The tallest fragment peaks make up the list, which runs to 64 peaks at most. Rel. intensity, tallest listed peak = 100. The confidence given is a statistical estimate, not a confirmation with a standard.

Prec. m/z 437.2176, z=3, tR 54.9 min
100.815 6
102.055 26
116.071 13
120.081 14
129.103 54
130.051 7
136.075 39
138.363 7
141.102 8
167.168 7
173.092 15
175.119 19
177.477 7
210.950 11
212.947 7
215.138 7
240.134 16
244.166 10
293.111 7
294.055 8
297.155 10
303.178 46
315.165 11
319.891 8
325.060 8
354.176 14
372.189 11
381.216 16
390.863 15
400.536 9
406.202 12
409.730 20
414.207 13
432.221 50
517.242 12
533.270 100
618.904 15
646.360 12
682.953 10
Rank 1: EK(+114.04)YEITEQR
Confidence: near certain, 99%
Mods: a diglycine remnant of ubiquitin on K2
Theoretical neutral mass: 1308.6310 Da
Mass error: -0.0 ppm
Explained intensity: 53%
Backbone bonds with an ion: 6 of 8
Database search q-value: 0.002
Protein: Large ribosomal subunit protein eL6 (RPL6, Q02878)
Protein positions: 238-246
Residues the ladder does not order: E1-K2, Y3-E4
Peak annotations: 102.055 a(1); 136.075 imm Y; 175.119 y(1); 215.138 int IT; 303.178 y(2); 315.165 y(5)-NH3(2+); 354.176 b(2)-H2O; 372.189 b(2); 414.207 y(3)-H2O; 432.221 y(3); 517.242 b(3)-H2O; 533.270 y(4); 646.360 y(5)

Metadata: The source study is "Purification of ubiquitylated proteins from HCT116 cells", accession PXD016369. The sample material stems from Homo sapiens. Experimental condition: strain: HCT116; material: cells; health: colon carcinoma; treatment: untreated; dose: 0 M; time: 0 min; extract: di-Gly peptide enrichment of TUBE-captured ubiquitylated proteins. Enzymatic digestion was performed using trypsin. Mass spectrometer: Q Exactive.